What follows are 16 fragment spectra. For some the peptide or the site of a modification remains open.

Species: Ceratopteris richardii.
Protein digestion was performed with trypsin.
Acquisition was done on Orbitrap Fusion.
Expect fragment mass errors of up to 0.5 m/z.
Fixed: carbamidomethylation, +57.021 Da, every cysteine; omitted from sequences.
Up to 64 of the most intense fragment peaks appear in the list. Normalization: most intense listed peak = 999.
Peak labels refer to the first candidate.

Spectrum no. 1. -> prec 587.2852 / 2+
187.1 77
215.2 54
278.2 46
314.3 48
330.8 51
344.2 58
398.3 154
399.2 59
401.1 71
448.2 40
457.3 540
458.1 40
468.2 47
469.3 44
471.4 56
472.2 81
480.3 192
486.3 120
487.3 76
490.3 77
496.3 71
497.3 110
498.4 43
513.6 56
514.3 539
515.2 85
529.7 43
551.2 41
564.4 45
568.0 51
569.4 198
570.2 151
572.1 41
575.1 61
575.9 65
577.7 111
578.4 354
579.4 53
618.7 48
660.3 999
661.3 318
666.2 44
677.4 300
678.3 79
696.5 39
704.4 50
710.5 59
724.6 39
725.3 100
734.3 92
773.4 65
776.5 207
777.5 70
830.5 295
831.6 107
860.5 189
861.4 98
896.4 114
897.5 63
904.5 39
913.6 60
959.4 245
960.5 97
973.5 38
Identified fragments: 660.3 -> y6 | 773.4 -> y7 +L | 830.5 -> y8 +G | 959.4 -> y9 +E | 480.3 -> y9++ | 215.2 -> b2 +DV | 344.2 -> b3 +E | 401.1 -> b4 +G | 514.3 -> b5 +L | 496.3 -> b5-H2O | 486.3 -> a5 | 578.4 -> prec-H2O++ | 515.2 -> b5 M+1 | 661.3 -> y6 M+1 | 831.6 -> y8 M+1 | 960.5 -> y9 M+1
Match: DVEGLPEETGK (98%)

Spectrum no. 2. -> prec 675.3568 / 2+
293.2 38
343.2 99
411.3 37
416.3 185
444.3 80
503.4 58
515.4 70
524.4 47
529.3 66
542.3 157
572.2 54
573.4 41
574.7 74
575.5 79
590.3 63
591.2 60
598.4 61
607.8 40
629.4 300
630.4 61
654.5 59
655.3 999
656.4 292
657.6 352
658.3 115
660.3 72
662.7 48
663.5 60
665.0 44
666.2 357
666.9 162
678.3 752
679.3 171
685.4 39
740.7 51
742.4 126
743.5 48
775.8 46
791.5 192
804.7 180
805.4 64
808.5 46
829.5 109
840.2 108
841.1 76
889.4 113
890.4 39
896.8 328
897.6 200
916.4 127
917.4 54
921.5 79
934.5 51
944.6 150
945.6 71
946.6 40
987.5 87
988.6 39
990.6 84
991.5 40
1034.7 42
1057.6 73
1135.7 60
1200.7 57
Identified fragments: 416.3 -> y3 +QLR | 515.4 -> y4 +V | 629.4 -> y5 +N | 742.4 -> y6 +I | 829.5 -> y7 +S | 944.6 -> y8 +D | 1057.6 -> y9 +L | 529.3 -> y9++ | 293.2 -> b2 +EY | 934.5 -> b8 | 503.4 -> b4-H2O | 590.3 -> b5-H2O | 916.4 -> b8-H2O | 666.2 -> prec-H2O++ | 630.4 -> y5 M+1 | 743.5 -> y6 M+1 | 945.6 -> y8 M+1
Match: EYLDSINVQLR (99%)

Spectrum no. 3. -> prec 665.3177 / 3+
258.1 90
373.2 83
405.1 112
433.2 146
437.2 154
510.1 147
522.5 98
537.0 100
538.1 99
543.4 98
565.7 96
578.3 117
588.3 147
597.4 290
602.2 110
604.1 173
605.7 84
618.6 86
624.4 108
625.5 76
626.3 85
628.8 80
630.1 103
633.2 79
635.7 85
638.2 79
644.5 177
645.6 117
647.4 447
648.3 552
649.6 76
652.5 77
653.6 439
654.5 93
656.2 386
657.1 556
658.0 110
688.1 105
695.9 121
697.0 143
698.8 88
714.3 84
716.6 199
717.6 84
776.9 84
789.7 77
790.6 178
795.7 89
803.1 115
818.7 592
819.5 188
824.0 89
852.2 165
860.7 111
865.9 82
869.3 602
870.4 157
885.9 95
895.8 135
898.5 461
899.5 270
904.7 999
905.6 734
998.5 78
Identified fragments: 602.2 -> y10++ | 716.6 -> y12++ +VE | 789.7 -> y13++ +F | 818.7 -> y14++ +G | 869.3 -> y15++ +T | 904.7 -> y16++ +A | 258.1 -> b3 +GEA | 695.9 -> b13++ | 803.1 -> b15++ +VD | 373.2 -> y3-NH3
Match: GEATGFVEEQKDVVDDQK (98%)

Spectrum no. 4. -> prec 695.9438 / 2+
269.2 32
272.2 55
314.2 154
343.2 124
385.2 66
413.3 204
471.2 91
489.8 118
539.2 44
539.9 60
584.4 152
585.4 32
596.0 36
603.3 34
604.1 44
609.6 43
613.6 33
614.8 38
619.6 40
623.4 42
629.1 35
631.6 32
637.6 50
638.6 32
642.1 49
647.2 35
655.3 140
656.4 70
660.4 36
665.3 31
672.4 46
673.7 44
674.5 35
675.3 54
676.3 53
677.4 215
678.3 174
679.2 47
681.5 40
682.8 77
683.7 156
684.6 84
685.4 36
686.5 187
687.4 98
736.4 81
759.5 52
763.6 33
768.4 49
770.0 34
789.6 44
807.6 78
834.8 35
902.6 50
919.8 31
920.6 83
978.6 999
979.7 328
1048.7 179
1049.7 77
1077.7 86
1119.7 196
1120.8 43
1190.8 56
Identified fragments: 272.2 -> y2 +PR | 343.2 -> y3 +A | 471.2 -> y4 +Q | 584.4 -> y5 +L | 655.3 -> y6 +A | 768.4 -> y7 +L | 978.6 -> y9 +PL | 489.8 -> y9++ | 1077.7 -> y10 +V | 1190.8 -> y11 +I | 596.0 -> y11++ | 314.2 -> b3 +SII | 413.3 -> b4 +V | 623.4 -> b6 +PL | 736.4 -> b7 +L | 807.6 -> b8 +A | 920.6 -> b9 +L | 1048.7 -> b10 +Q | 1119.7 -> b11 +A | 789.6 -> b8-H2O | 902.6 -> b9-H2O | 585.4 -> y5 M+1 | 656.4 -> y6 M+1 | 979.7 -> y9 M+1 | 1049.7 -> b10 M+1 | 1120.8 -> b11 M+1
Match: SIIVPLLALQAPR (99%)

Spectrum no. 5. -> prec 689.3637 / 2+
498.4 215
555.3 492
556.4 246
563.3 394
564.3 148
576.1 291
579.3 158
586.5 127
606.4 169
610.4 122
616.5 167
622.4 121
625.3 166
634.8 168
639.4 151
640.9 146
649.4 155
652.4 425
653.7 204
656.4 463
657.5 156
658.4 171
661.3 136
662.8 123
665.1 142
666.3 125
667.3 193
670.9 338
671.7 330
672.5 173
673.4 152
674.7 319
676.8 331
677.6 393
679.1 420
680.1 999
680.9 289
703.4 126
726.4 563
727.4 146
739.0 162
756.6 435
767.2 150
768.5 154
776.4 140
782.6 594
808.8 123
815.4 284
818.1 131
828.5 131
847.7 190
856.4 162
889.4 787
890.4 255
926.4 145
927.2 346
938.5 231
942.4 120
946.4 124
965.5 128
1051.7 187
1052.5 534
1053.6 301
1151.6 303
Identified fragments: 563.3 -> y5 | 726.4 -> y6 +Y | 889.4 -> y7 +Y | 1052.5 -> y8 +Y | 1151.6 -> y9 +V | 652.4 -> b5 | 680.1 -> prec-H2O++ | 564.3 -> y5 M+1 | 727.4 -> y6 M+1 | 890.4 -> y7 M+1 | 1053.6 -> y8 M+1
Match: LLVYYYPYAGR (99%)

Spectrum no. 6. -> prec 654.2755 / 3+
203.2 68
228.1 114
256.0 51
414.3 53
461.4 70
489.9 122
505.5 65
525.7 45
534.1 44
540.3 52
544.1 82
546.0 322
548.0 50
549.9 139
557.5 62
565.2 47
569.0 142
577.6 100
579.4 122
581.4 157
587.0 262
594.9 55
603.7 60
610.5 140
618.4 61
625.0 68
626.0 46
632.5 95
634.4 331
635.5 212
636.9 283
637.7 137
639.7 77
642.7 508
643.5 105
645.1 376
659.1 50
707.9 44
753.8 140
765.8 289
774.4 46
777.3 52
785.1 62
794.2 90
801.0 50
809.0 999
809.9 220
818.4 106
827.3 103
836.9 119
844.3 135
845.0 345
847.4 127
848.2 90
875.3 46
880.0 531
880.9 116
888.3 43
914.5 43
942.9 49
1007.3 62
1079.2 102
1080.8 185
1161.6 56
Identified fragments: 707.9 -> y12++ | 765.8 -> y13++ +D | 809.0 -> y14++ +S | 844.3 -> y15++ +A | 880.0 -> y16++ +A | 203.2 -> b2 +SD | 794.2 -> b15++ | 634.4 -> y11-H2O++
Match: SDAASDENSHSENLENNK (90%)

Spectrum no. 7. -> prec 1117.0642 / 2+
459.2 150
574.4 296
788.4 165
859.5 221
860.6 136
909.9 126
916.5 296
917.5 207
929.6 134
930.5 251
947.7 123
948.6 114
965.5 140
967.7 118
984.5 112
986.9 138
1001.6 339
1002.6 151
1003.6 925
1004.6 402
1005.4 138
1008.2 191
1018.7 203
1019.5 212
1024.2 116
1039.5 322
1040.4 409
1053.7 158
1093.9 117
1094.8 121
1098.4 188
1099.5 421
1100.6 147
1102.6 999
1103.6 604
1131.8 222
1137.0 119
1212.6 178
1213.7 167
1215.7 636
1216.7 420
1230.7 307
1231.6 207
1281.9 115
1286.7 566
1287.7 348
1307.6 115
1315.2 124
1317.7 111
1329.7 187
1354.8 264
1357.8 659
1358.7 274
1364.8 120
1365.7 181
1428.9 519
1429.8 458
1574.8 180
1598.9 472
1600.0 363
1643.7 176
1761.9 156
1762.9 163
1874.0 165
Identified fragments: 574.4 -> y5 | 916.5 -> y8 +NDI | 1003.6 -> y9 +S | 1102.6 -> y10 +V | 1215.7 -> y11 +I | 1286.7 -> y12 +A | 1357.8 -> y13 +A | 1428.9 -> y14 +A | 1598.9 -> y16 +GL | 1761.9 -> y17 +Y | 967.7 -> y19++ +TA | 947.7 -> b10 | 1018.7 -> b11 +A | 1230.7 -> b13 +IV | 1317.7 -> b14 +S | 1874.0 -> b19 | 788.4 -> b8-NH3 | 859.5 -> b9-NH3 | 929.6 -> b10-H2O | 930.5 -> b10-NH3 | 860.6 -> b9-NH3 M+1 | 917.5 -> y8 M+1 | 1004.6 -> y9 M+1 | 1103.6 -> y10 M+1 | 1216.7 -> y11 M+1 | 1231.6 -> b13 M+1 | 1287.7 -> y12 M+1 | 1358.7 -> y13 M+1 | 1429.8 -> y14 M+1 | 1600.0 -> y16 M+1 | 1762.9 -> y17 M+1
Match: ANNTAYGLAAAIVSNDIDVANR (99%)

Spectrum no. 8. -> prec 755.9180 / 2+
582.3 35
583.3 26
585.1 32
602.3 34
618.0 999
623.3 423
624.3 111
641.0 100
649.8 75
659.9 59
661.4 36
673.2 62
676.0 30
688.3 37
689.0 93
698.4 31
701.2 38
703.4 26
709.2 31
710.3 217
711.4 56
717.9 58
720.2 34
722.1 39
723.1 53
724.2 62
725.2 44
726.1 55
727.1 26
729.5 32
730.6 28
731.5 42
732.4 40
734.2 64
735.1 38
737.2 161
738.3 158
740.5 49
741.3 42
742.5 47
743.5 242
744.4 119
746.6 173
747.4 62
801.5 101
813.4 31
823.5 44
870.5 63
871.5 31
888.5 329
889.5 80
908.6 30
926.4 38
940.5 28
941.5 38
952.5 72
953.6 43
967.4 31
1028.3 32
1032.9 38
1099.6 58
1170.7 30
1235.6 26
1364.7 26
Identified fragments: 623.3 -> y6 | 710.3 -> y7 +S | 823.5 -> y8 +L | 952.5 -> y9 +E | 1099.6 -> y10 +F | 1170.7 -> y11 +A | 688.3 -> b6 | 801.5 -> b7 +L | 888.5 -> b8 +S | 1364.7 -> b13 | 641.0 -> y12-H2O++ | 870.5 -> b8-H2O | 967.4 -> b9-H2O | 746.6 -> prec-H2O++ | 624.3 -> y6 M+1 | 711.4 -> y7 M+1 | 889.5 -> b8 M+1 | 953.6 -> y9 M+1
Match: LVQAFELSPPPGQK (99%)

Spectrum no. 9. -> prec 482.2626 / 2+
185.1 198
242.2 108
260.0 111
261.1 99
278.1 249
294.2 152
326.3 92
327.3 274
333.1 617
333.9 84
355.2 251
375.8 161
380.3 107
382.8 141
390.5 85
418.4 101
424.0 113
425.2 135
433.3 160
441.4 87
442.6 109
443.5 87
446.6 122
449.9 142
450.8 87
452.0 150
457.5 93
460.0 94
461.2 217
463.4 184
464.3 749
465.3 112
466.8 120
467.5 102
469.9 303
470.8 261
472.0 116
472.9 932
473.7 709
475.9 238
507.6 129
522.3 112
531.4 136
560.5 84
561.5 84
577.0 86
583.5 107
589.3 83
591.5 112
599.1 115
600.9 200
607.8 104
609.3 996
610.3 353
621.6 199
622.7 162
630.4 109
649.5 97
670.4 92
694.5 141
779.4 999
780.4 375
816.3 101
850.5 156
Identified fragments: 294.2 -> y2 +M[+15.9949]K | 522.3 -> y4 +LD | 609.3 -> y5 +S | 779.4 -> y7 +GI | 850.5 -> y8 +A | 185.1 -> b2 +LA | 242.2 -> b3 +G | 355.2 -> b4 +I | 670.4 -> b7 +SLD | 472.9 -> prec-H2O++ | 610.3 -> y5 M+1 | 780.4 -> y7 M+1
Match: LAGISLDM[+15.9949]K (99%)

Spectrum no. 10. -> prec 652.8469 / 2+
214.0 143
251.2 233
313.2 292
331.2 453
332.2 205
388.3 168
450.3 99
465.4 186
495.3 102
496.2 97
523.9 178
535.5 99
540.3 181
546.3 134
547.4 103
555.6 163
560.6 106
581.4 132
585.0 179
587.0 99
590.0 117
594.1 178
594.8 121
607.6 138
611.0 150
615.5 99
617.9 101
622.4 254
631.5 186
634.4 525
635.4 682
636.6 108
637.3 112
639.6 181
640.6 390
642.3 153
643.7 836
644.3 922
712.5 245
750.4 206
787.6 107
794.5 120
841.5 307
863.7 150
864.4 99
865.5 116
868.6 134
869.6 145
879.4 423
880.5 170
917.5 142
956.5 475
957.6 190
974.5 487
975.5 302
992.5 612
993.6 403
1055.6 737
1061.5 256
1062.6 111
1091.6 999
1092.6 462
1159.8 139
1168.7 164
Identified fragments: 331.2 -> y3 +SPK | 388.3 -> y4 +G | 622.4 -> y6 +SF | 750.4 -> y7 +Q | 879.4 -> y8 +E | 992.5 -> y9 +I | 1091.6 -> y10 +V | 214.0 -> b2 +NV | 313.2 -> b3 +V | 917.5 -> b8 | 974.5 -> b9 +G | 1061.5 -> b10 +S | 956.5 -> b9-H2O | 644.3 -> prec-H2O++ | 880.5 -> y8 M+1 | 957.6 -> b9-H2O M+1 | 975.5 -> b9 M+1 | 993.6 -> y9 M+1 | 1062.6 -> b10 M+1 | 1092.6 -> y10 M+1
Match: NVVIEQSFGSPK (99%)

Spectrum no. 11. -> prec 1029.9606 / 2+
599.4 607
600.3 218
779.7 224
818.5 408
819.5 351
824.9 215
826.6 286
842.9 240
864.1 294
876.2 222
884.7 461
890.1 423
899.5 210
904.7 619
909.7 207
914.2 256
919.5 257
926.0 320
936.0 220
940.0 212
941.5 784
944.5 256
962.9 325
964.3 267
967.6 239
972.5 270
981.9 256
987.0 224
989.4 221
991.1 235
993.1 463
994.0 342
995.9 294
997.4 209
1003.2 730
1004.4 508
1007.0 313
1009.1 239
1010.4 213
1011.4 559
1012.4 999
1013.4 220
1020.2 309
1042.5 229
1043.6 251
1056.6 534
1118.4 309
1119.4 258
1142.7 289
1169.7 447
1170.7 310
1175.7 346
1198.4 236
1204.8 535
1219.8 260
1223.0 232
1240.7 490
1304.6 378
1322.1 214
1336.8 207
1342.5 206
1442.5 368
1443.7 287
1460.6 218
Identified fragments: 599.4 -> y5 | 884.7 -> y8 +PST | 941.5 -> y9 +G | 1056.6 -> y10 +D | 1169.7 -> y11 +L | 1240.7 -> y12 +A | 972.5 -> y17++ | 1003.2 -> b8 | 1118.4 -> b9 +D | 1460.6 -> b13 | 890.1 -> b7 or y16-H2O++ | 600.3 -> y5 M+1 | 1004.4 -> b8 M+1 | 1119.4 -> b9 M+1 | 1170.7 -> y11 M+1
Match: DM[+15.9949]YDFMALDGPSTPVIDR (50%) or DMYDFM[+15.9949]ALDGPSTPVIDR (40%)

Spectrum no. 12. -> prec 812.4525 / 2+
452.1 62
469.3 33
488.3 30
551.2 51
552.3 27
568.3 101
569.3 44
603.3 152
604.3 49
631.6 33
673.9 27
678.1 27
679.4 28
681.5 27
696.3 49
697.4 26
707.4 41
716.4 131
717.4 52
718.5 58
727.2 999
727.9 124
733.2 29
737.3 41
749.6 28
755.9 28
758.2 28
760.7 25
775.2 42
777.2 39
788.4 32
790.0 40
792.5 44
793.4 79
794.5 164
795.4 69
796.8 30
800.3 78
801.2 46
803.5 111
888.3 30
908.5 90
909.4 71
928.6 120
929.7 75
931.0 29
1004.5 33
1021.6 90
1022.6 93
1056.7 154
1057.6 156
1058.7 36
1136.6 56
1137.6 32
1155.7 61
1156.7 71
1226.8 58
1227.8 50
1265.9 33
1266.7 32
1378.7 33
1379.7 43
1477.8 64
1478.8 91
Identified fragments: 488.3 -> y4 | 603.3 -> y5 +D | 716.4 -> y6 +L | 928.6 -> y8 +IV | 1056.7 -> y9 +Q | 1155.7 -> y10 +V | 1226.8 -> y11 +A | 727.2 -> y13++ +PE | 469.3 -> b5 | 568.3 -> b6 +V | 696.3 -> b7 +Q | 908.5 -> b9 +IV | 1021.6 -> b10 +L | 1136.6 -> b11 +D | 1378.7 -> b13 +EL | 1477.8 -> b14 +V | 551.2 -> b6-NH3 | 679.4 -> b7-NH3 | 792.5 -> b8-NH3 | 1004.5 -> b10-NH3 | 803.5 -> prec-H2O++ | 569.3 -> b6 M+1 | 604.3 -> y5 M+1 | 697.4 -> b7 M+1 | 717.4 -> y6 M+1 | 929.7 -> y8 M+1 | 1227.8 -> y11 M+1
Match: GNPEAVQIVLDELVK (99%)

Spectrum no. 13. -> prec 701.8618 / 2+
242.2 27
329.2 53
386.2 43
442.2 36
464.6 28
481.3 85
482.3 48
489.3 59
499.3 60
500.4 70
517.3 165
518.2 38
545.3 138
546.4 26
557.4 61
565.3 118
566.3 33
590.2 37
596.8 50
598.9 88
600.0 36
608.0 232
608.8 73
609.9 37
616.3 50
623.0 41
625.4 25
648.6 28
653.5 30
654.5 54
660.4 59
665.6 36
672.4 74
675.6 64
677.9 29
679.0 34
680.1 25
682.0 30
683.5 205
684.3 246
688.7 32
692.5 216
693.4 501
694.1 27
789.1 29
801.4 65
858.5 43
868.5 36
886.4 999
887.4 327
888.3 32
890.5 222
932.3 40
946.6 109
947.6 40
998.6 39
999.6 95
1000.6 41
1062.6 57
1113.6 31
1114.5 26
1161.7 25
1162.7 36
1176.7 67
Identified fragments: 545.3 -> y4 | 660.4 -> y5 +D | 886.4 -> y7 +PE | 999.6 -> y8 +L | 1113.6 -> y9 +N | 557.4 -> y9++ | 608.0 -> y10++ +T | 517.3 -> b5 | 858.5 -> b8 +PED | 868.5 -> y7-H2O | 598.9 -> y10-H2O++ | 386.2 -> b4-H2O | 499.3 -> b5-H2O | 489.3 -> a5 | 518.2 -> b5 M+1 | 546.4 -> y4 M+1 | 887.4 -> y7 M+1 | 1000.6 -> y8 M+1 | 1114.5 -> y9 M+1
Match: STTNLPEDLKER (99%)

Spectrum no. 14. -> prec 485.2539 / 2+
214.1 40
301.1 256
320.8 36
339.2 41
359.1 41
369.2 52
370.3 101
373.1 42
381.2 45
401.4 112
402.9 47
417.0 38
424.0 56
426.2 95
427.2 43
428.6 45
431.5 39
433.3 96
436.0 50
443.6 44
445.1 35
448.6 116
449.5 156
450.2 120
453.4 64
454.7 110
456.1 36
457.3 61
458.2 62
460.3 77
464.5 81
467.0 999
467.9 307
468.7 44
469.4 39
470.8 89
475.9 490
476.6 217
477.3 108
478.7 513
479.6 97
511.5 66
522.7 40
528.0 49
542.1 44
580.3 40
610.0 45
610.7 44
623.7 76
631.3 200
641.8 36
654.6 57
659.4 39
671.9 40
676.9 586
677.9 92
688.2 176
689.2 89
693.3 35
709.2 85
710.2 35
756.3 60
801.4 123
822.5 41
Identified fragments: 631.3 -> y6 | 688.2 -> y7 +G | 801.4 -> y8 +L | 401.4 -> y8++ | 339.2 -> b4 | 580.3 -> b7 +PSG | 709.2 -> b8 +E | 373.1 -> y3-NH3 | 475.9 -> prec-H2O++ | 689.2 -> y7 M+1 | 710.2 -> b8 M+1
Match: APLGPSGENK (90%)

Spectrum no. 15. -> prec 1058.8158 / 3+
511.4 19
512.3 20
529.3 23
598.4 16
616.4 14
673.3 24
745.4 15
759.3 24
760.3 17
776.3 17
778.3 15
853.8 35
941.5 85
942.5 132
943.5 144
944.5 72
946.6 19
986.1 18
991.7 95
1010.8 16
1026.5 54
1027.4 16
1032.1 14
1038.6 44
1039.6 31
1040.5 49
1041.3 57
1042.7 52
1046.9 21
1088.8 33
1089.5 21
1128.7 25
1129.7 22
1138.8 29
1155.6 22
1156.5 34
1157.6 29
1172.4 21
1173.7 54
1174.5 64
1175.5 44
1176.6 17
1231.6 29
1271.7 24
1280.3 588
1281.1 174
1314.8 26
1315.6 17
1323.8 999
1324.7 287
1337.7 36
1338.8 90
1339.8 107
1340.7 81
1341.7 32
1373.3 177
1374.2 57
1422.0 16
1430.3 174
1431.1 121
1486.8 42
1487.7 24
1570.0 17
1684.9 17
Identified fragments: 673.3 -> y6 | 1138.8 -> y20++ | 1231.6 -> y22++ +DA | 1280.3 -> y23++ +P | 853.8 -> y23+++ | 1323.8 -> y24++ +S | 1373.3 -> y25++ +V | 1430.3 -> y26++ +N | 1486.8 -> y27++ +L | 991.7 -> y27+++ | 529.3 -> b5 | 616.4 -> b6 +S | 512.3 -> b5-NH3
Match: TTLNVSPDAVVDEEDETEEVEEAPEDGKK (90%)

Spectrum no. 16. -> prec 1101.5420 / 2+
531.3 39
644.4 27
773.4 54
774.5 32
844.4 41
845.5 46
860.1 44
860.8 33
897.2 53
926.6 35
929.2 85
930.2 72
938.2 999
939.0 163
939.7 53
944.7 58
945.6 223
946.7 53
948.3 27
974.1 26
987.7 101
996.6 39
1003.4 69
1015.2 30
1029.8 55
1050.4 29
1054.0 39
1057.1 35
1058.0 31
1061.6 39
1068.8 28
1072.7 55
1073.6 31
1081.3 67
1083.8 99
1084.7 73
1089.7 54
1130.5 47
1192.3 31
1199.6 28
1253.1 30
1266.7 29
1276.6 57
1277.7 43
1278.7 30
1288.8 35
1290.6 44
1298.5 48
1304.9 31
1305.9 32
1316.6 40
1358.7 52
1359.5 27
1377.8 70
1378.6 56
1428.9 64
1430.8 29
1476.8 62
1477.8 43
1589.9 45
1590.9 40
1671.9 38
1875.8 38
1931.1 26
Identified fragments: 531.3 -> y5 | 644.4 -> y6 +I | 773.4 -> y7 +E | 844.4 -> y8 +A | 1072.7 -> y10 +EV | 1276.6 -> y12 +GM[+15.9949] | 1377.8 -> y13 +T | 1476.8 -> y14 +V | 1589.9 -> y15 +I | 938.2 -> y18++ +PGM | 987.7 -> y19++ +V | 1130.5 -> b11 | 1358.7 -> b13 +EV | 1671.9 -> b16 +AEI | 1931.1 -> b19 +DGS | 929.2 -> y18-H2O++ | 774.5 -> y7 M+1 | 1073.6 -> y10 M+1 | 1277.7 -> y12 M+1 | 1359.5 -> b13 M+1 | 1378.6 -> y13 M+1 | 1477.8 -> y14 M+1 | 1590.9 -> y15 M+1
Match: EVVPGMIVTGM[+15.9949]EVAEIDGSPR (99%)